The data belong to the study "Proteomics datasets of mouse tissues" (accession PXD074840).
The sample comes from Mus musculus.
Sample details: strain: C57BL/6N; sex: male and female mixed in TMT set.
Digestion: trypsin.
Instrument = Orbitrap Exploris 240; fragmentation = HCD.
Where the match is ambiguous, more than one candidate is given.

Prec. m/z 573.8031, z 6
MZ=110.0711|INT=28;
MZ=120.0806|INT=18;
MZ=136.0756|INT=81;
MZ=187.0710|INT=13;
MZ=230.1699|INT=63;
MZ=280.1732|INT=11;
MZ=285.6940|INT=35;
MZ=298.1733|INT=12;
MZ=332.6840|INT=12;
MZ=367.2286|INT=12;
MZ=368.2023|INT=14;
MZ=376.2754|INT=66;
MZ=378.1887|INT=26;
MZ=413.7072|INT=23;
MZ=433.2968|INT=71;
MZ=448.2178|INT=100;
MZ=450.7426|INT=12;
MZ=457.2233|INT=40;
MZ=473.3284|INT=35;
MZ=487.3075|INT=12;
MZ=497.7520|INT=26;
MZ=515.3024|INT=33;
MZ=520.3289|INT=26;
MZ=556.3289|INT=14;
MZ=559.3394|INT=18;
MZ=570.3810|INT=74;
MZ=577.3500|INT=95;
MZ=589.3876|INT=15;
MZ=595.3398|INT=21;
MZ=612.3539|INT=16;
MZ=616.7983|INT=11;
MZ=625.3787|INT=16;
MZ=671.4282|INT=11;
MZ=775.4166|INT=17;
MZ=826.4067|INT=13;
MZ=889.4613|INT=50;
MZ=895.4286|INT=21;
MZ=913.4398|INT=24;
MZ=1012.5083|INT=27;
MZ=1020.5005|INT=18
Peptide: [TMT6plex]-HIDC[Carbamidomethyl]ASVYGNETEIGEALK[TMT6plex]ESVGSGK[TMT6plex]
Chance of being right: 0.90
Modifications: a TMT 6/10/11-plex tag on the N-terminus, carbamidomethylation on C4, a TMT 6/10/11-plex tag on K19 and a TMT 6/10/11-plex tag on K26
Molecular formula: C139[13C]12H244N35[15N]3O50S
Precursor error: -0.1 ppm
Intensity explained: 71%
Stretches of unproven order: I2-D3, Y8-G9, N10-L18, K19-V22
Identified fragments:
110.0711 → H immonium
136.0756 → Y immonium
187.0710 → GE internal
230.1699 → cleaved tag
280.1732 → y4-H2O(2+)
298.1733 → b3(2+)
367.2286 → b1
376.2754 → y1
378.1887 → b4(2+)
413.7072 → b5(2+)
433.2968 → y2
448.2178 → b6-H2O(2+)
457.2233 → b6(2+)
487.3075 → K[TMT6plex]E internal
497.7520 → b7-H2O(2+)
520.3289 → y3
559.3394 → y4-H2O
577.3500 → y4
595.3398 → b3
616.7983 → b9(2+)
625.3787 → y8(2+)
671.4282 → EALK[TMT6plex] internal
826.4067 → b5
895.4286 → b6-H2O
913.4398 → b6
1012.5083 → b7